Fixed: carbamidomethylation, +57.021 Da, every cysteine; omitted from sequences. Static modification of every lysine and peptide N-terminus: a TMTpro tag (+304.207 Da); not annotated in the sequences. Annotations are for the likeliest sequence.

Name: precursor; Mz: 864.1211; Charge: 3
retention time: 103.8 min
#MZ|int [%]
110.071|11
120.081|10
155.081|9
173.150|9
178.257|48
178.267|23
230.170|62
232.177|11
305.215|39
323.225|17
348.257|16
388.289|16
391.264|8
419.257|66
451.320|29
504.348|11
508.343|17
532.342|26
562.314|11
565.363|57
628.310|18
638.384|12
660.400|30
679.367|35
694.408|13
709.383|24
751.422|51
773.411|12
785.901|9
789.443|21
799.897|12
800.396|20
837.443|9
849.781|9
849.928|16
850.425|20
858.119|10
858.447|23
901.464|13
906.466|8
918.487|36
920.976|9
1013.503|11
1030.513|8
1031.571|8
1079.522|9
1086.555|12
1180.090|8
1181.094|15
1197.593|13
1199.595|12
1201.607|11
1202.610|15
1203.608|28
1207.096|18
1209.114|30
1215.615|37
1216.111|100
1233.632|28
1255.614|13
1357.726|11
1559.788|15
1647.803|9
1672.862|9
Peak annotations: cleaved tag at 305.215, a_1 at 391.264, b_1 at 419.257, y_1 at 451.320, a_2 at 504.348, y_2 at 508.343, b_2 at 532.342, y_3 at 565.363, b_3 at 660.400, y_10(2+) at 679.367, y_4 at 694.408, y_5 at 751.422, b_4 at 789.443, precursor-18(3+) at 858.119, precursor-17(3+) at 858.447, y_14(2+) at 901.464, b_5 at 918.487, b_6 at 1031.571, y_17(2+) at 1086.555, b_8-18 at 1215.615, b_8 at 1233.632, y_10 at 1357.726, y_12 at 1559.788, y_13 at 1672.862
Top hit: NLQEEISDLTEQLGEGGK with a sodium ion in place of a proton (+21.982 Da); the site is not settled
Confidence: strong
Other candidates: n/a
Taxon: Mus musculus
Measured neutral mass: 2589.341 Da

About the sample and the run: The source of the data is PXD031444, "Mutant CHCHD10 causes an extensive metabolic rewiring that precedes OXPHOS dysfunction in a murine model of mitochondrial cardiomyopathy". Species: Mus musculus. Conditions of this sample: material: heart. Proteolytic enzyme: trypsin. Fragmentation: HCD; instrument: Orbitrap Fusion Lumos.